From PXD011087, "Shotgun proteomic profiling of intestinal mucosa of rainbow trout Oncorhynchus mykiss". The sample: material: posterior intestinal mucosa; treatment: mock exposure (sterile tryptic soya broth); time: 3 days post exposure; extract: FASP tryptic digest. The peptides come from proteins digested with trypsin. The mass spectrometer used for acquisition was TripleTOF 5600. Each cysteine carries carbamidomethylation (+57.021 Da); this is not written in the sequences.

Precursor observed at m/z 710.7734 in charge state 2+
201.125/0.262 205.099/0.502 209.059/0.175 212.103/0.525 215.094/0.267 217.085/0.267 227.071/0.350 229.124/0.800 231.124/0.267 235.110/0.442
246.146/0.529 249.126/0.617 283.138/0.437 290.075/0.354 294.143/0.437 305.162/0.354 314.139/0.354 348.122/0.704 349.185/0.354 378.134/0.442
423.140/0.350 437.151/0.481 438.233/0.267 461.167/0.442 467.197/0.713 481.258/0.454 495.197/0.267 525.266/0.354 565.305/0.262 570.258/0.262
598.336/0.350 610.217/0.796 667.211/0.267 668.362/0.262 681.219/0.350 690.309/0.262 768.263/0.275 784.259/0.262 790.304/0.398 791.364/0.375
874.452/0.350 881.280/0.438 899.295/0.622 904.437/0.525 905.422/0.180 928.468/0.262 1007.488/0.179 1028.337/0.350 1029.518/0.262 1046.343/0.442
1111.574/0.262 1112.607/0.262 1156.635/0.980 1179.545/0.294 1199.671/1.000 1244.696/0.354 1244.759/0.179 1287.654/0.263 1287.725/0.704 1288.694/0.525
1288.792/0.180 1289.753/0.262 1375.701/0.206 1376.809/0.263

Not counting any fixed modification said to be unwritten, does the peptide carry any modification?
None to report.

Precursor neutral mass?
1419.532 Da, obtained as 2 × (m/z − 1.00728).

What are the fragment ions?
- a2, 205.099
- y2, 246.146
- b3, 348.122
- a4, 467.197
- b4, 495.197
- b5, 610.217
- b7-H2O, 881.280
- b7, 899.295
- b8-H2O, 1028.337
- b8, 1046.343

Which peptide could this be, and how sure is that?
MTDFDCEFENL
Conf.: very high, 99%

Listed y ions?
y2.